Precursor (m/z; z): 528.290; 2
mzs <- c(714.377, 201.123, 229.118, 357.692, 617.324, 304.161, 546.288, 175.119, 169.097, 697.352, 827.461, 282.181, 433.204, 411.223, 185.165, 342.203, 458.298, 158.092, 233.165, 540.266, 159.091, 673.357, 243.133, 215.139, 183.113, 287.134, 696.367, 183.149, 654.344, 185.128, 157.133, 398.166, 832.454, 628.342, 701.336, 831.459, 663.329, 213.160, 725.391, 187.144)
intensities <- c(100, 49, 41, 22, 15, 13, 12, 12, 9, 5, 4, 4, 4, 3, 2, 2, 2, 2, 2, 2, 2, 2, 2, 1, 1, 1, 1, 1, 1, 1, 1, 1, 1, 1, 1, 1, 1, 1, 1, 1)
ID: DLIPALEER (prob. 99%)
Modifications: none; Chemical formula: C46H78N12O16; Calculated monoisotopic mass: 1054.5659 Da; Cleavages seen: 7 of 8; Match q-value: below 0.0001; Species: Ruegeria pomeroyi; Order taken from the database: D1-L2
Assigned peaks: 157.133 [int(AL-CO)], 158.092 [y_1-NH3], 169.097 [int(PA)], 175.119 [y_1], 185.128 [int(AL)], 201.123 [a_2], 215.139 [int(LE-CO)], 229.118 [b_2], 243.133 [int(LE)], 282.181 [int(IPA)], 287.134 [y_2-NH3], 304.161 [y_2], 342.203 [b_3], 357.692 [y_6++], 411.223 [int(PALE)], 433.204 [y_3], 540.266 [int(PALEE)], 546.288 [y_4], 617.324 [y_5], 696.367 [y_6-H2O], 697.352 [y_6-NH3], 714.377 [y_6], 827.461 [y_7]

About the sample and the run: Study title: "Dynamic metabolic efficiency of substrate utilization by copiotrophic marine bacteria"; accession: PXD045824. Species in the dataset: Alteromonas macleodii and Ruegeria pomeroyi DSS-3. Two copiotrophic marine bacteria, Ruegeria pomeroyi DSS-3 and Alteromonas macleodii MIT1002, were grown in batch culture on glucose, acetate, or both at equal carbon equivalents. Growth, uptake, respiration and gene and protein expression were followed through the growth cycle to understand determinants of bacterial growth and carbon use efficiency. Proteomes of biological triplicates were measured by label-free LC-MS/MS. Sample details: strain: DSS-3; material: cells; medium: glucose + acetate. Protease used: trypsin. Instrument of acquisition: Orbitrap Fusion.